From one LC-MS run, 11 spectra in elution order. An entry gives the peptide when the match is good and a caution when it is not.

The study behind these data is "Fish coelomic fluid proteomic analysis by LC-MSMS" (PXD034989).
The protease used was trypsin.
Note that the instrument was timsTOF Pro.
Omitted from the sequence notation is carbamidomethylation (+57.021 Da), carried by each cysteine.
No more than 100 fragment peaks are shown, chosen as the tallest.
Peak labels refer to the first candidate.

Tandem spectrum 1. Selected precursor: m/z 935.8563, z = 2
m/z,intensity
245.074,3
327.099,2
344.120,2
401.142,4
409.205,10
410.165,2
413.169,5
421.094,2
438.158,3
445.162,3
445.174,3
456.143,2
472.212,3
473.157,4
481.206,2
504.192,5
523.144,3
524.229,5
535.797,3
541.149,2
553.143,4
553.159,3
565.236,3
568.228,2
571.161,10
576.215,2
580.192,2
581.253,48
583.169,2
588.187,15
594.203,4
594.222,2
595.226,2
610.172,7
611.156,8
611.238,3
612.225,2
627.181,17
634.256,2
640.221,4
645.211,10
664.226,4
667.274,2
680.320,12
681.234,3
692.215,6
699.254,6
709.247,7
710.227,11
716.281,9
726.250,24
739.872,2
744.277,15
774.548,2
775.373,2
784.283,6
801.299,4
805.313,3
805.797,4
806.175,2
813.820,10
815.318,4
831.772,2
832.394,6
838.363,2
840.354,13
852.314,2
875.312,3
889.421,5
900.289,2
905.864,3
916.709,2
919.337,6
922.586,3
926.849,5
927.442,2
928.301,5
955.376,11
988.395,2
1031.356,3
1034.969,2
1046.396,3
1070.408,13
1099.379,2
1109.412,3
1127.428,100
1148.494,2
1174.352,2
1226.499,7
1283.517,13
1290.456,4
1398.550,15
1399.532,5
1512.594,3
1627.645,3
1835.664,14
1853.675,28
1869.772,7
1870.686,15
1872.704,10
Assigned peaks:
409.205: y3 +FDK
524.229: y4 +D
581.253: y5 +G
680.320: y6 +V
840.354: y7 +C
955.376: y8 +D
1070.408: y9 +D
1127.428: y10 +G
1226.499: y11 +V
1283.517: y12 +G
1398.550: y13 +D
1512.594: y14 +N
813.820: y15 2+ +N
245.074: b2 +DE
473.157: b4 +NN
588.187: b5 +D
645.211: b6 +G
744.277: b7 +V
801.299: b8 +G
1031.356: b10 +DD
1290.456: b12 +CV
1109.412: y10-H2O
805.313: y15-NH3 2+
456.143: b4-NH3
571.161: b5-NH3
784.283: b8-NH3
1174.352: b11-NH3
716.281: a7
926.849: precursor-H2O 2+
344.120: int(NND)
401.142: int(NNDG)
Matches:
#1 DENNDGVGDDCVGDFDK: high, 99%
PTMs: only the fixed ones; Error: +1.1 ppm

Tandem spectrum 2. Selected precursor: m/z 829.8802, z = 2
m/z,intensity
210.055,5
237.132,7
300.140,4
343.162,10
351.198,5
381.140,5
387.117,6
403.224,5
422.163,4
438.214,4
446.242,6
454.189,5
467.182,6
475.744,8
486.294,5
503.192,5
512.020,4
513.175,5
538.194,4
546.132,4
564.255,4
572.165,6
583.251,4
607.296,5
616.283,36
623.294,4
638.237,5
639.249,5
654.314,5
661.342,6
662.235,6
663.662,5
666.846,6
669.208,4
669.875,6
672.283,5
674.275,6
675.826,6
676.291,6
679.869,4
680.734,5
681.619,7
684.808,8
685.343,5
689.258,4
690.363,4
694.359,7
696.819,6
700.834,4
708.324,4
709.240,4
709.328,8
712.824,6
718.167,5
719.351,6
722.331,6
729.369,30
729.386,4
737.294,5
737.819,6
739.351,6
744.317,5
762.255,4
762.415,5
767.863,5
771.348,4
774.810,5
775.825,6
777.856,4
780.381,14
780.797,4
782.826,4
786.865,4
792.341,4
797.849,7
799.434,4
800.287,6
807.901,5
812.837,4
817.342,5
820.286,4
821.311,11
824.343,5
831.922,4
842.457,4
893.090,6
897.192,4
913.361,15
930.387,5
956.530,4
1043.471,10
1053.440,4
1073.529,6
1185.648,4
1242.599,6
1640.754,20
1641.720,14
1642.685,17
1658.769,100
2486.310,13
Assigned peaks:
616.283: y5
729.369: y6 +L
842.457: y7 +L
1073.529: y9 +CA
343.162: b3 +QDV
930.387: b8
1043.471: b9 +L
800.287: b7-NH3
913.361: b8-NH3
1658.769: precursor
Matches:
#1 QDVNECALLPSPCR: fairly high, 90%
PTMs: only the fixed ones; Error: -5.7 ppm

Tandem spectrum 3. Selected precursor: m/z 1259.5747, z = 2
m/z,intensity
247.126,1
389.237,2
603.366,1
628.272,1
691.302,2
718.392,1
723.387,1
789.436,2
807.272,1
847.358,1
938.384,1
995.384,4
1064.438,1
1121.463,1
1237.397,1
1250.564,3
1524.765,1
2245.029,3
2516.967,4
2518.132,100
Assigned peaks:
389.237: y3 +ELK
603.366: y5 +TI
718.392: y6 +D
789.436: y7 +A
2245.029: y21
691.302: b6
995.384: b9 +SCG
1250.564: precursor-H2O 2+
2518.132: precursor
Matches:
#1 CISQTTSCGPPPDVNDADTIELK: fairly high, 90%
PTMs: only the fixed ones; Error: -0.6 ppm

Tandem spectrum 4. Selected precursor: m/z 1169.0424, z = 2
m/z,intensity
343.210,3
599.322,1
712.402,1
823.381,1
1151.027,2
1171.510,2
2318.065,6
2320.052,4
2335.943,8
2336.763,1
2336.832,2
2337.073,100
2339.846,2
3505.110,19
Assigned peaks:
343.210: y3 +PAR
599.322: y5 +QQ
712.402: y6 +I
823.381: b8
2337.073: precursor
Matches:
#1 LSGYSVTDSSYCTGFIQQPAR: low, 60%
#2 something unlisted: low, 40%

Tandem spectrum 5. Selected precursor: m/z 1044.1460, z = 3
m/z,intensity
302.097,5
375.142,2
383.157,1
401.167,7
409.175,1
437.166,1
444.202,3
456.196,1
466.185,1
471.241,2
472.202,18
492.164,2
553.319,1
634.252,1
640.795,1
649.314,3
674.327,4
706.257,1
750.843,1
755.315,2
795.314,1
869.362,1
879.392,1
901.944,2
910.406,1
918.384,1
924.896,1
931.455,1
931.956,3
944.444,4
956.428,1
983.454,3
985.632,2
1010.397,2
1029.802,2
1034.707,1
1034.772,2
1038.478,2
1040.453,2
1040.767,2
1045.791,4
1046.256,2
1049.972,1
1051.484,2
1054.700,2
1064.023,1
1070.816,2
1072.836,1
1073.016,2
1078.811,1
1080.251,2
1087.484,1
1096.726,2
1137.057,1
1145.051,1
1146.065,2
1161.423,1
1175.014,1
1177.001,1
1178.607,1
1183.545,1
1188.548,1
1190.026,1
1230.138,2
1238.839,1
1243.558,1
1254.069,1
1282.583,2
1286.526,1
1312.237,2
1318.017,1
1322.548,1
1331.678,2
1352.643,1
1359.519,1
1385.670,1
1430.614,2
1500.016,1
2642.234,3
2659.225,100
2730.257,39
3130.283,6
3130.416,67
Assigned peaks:
674.327: y12 2+
931.455: y16 2+
1145.051: y19 2+ +YTY
1188.548: y20 2+ +S
2659.225: y23 +PGE
2730.257: y24 +A
302.097: b3 +DDA
401.167: b4 +V
472.202: b5 +A
755.315: b8 +PGE
956.428: b17 2+
383.157: b4-H2O
1038.478: precursor-NH3 3+
3130.416: precursor
437.166: int(GESY)
Matches:
#1 DDAVAPGESYTYTWQVKPEYAPTEADAR: fairly high, 90%
PTMs: none; Error: -1.3 ppm

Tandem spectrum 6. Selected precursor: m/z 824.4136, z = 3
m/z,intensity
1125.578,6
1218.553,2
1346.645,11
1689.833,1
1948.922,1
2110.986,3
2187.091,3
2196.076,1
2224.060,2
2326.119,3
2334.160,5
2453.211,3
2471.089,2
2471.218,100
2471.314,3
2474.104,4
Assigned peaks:
1125.578: y9
2187.091: y17
2334.160: y18 +F
1218.553: b9
1346.645: b10 +K
1689.833: b13 +PFV
2110.986: b16 +EEY
2224.060: b17 +L
2196.076: a17
2471.218: precursor
Matches:
#1 HFQEYRDELKPFVEEYLTK: fairly high, 90%
PTMs: none; Error: +0.8 ppm

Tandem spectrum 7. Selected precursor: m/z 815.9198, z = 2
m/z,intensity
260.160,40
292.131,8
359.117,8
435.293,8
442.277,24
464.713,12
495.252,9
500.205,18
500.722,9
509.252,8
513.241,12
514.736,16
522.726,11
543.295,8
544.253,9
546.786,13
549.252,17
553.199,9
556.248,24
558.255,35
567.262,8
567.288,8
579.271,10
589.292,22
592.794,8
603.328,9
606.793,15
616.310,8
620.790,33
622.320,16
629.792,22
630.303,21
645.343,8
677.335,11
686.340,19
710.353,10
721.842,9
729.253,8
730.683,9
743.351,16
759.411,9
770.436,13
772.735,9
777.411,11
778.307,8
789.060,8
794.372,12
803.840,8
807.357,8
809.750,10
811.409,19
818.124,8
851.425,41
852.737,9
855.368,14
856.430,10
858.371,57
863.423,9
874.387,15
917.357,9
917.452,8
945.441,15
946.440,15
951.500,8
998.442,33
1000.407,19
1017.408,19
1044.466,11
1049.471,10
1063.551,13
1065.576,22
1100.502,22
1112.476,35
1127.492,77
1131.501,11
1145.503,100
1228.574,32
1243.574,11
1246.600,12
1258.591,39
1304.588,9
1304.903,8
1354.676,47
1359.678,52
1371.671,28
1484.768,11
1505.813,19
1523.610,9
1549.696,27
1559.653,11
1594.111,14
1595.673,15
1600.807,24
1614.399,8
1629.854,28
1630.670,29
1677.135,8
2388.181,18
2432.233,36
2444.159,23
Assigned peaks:
260.160: y2 +LQ
544.253: b5
743.351: b8 +AGA
858.371: b9 +D
1044.466: b10 +W
522.726: b10 2+
1145.503: b11 +T
1258.591: b12 +L
629.792: b12 2+
1371.671: b13 +L
686.340: b13 2+
1484.768: b14 +L
1127.492: b11-H2O
620.790: b12-H2O 2+
677.335: b13-H2O 2+
Matches:
#1 KPGM(+15.99)NAGADWTLLLQ: high, 98%
PTMs: oxidation on M4; Error: +4.0 ppm

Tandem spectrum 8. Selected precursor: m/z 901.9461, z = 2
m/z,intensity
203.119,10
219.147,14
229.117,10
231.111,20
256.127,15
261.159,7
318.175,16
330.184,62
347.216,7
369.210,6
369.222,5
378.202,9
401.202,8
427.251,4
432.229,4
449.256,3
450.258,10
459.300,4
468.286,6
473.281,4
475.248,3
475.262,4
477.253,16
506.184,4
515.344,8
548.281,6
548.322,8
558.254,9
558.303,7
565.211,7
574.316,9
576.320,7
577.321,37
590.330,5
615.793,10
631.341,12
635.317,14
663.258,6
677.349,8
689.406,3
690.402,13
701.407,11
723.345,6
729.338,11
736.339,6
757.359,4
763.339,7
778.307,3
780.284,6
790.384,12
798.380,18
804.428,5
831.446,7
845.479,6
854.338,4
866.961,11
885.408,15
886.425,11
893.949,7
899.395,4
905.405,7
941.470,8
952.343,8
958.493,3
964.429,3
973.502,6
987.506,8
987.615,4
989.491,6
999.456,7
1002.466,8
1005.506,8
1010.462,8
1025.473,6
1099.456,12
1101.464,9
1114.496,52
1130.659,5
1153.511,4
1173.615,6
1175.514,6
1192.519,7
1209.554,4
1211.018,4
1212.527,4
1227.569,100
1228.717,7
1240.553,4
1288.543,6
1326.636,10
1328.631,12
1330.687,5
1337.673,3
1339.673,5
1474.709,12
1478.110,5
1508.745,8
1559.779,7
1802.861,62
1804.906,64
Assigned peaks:
261.159: y2 +NK
318.175: y3 +G
548.281: y5 +MV
635.317: y6 +S
798.380: y7 +Y
885.408: y8 +S
999.456: y9 +N
1114.496: y10 +D
1227.569: y11 +I
1326.636: y12 +V
330.184: b3 +MVV
477.253: b4 +F
576.320: b5 +V
689.406: b6 +I
804.428: b7 +D
1005.506: b9 +NS
1209.554: y11-H2O
558.303: b5-H2O
987.506: b9-H2O
203.119: a2
449.256: a4
548.322: a5
Matches:
#1 MVVFVIDNSYSMVGNK: high, 99%
PTMs: none; Error: +1.9 ppm

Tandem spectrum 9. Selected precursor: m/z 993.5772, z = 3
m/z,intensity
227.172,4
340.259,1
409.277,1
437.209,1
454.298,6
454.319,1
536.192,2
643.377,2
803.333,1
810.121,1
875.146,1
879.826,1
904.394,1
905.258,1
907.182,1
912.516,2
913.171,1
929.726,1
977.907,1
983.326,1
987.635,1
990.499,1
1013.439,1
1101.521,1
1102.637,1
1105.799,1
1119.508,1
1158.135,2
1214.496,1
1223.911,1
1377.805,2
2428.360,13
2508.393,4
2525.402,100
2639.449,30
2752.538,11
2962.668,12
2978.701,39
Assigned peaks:
643.377: y6
2428.360: y21
2525.402: y22 +P
2639.449: y23 +N
2752.538: y24 +I
227.172: b2 +IL
340.259: b3 +I
454.298: b4 +N
2508.393: y22-NH3
2978.701: precursor
Matches:
#1 ILINPPQNLLFIQSDKPIYKPGQTIK: low, 60%
#2 something unlisted: low, 40%

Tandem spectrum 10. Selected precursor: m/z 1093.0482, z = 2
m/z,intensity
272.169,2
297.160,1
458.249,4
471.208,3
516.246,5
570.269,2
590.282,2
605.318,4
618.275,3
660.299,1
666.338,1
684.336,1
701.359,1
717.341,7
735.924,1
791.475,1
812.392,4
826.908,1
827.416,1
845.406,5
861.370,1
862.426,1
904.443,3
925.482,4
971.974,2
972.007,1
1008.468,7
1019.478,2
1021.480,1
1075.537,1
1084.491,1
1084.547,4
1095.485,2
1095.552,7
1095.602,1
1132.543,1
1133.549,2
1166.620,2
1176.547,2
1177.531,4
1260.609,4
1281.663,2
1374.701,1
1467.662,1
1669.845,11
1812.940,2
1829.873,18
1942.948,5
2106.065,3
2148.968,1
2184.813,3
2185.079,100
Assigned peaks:
272.169: y2 +PR
458.249: y3 +W
605.318: y4 +F
904.443: y7 +NGQ
1019.478: y8 +D
1132.543: y9 +L
1260.609: y10 +Q
1669.845: y14
1829.873: y15 +C
1942.948: y16 +L
971.974: y16 2+
516.246: b4
684.336: b6 +PA
812.392: b7 +Q
925.482: b8 +L
1166.620: b10 +QL
1281.663: b11 +D
826.908: y14-NH3 2+
666.338: b6-H2O
1084.547: precursor-NH3 2+
2185.079: precursor
827.416: y14-NH3 2+ iso1
Matches:
#1 EILCPAQLQLDNGQFWPR: high, 99%
PTMs: only the fixed ones; Error: +1.5 ppm

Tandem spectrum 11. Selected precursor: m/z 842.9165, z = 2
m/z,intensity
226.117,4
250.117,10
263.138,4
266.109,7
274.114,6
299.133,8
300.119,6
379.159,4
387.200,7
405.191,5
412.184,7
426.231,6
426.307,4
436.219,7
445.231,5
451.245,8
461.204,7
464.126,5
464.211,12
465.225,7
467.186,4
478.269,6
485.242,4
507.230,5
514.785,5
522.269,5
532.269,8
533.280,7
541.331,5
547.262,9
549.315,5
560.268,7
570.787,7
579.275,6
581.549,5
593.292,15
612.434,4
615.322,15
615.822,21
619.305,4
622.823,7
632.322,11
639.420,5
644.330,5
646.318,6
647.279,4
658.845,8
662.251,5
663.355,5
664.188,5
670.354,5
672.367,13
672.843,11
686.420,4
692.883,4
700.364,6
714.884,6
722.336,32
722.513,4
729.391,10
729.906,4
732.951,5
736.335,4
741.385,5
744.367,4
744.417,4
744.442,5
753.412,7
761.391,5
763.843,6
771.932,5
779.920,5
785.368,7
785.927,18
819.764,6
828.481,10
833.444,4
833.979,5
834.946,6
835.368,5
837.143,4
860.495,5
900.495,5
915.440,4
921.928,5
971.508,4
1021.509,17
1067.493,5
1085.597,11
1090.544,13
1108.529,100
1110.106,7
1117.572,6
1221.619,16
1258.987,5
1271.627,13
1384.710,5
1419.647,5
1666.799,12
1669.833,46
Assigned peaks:
478.269: y4
593.292: y5 +D
722.336: y6 +E
1021.509: y8 +WI
1108.529: y9 +S
1221.619: y10 +L
464.211: b4
560.268: b5-NH3
646.318: b6-H2O
436.219: a4
387.200: int(LSW)
Matches:
#1 VSNYLSWIEDIMSK: fairly high, 90%
PTMs: none; Error: +0.4 ppm